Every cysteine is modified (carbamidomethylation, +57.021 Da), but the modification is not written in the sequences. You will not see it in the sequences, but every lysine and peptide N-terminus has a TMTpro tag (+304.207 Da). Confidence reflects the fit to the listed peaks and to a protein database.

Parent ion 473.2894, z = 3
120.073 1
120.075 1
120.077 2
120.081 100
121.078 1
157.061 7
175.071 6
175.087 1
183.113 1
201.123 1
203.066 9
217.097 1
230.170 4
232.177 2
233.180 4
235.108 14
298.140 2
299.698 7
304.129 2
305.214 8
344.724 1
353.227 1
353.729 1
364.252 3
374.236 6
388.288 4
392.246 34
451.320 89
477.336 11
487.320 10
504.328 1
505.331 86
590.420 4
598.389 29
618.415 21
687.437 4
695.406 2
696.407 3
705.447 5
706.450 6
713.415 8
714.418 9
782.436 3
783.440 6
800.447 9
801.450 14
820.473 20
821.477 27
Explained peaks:
451.320 → y1 +K
598.389 → y2 +F
299.698 → y2^2+
713.415 → y3 +D
800.447 → y4 +S
392.246 → b1 +S
505.331 → b2 +L
618.415 → b3 +I
705.447 → b4 +S
820.473 → b5 +D
695.406 → y3-H2O
782.436 → y4-H2O
487.320 → b2-H2O
687.437 → b4-H2O
364.252 → a1
477.336 → a2
590.420 → a3
175.071 → internal SD-CO
183.113 → internal IS-H2O
201.123 → internal IS
203.066 → internal SD
120.081 → imm. F
305.214 → intact tag
Possible peptides: {"SLISDFK": "confident"}
Elemental formula: C53[13C]14H110N10[15N]4O18; Mass error: -0.7 ppm; Intensity explained: 80%; Backbone bonds with an ion: 6 of 6; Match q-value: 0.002; Order not fixed by the main ion series: none

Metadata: The biological material was derived from Mus musculus. Experimental condition: extract: streptavidin-enriched biotinylated proteins; fraction: fraction 8. Protease for the digest: trypsin. Fragmentation was done with HCD.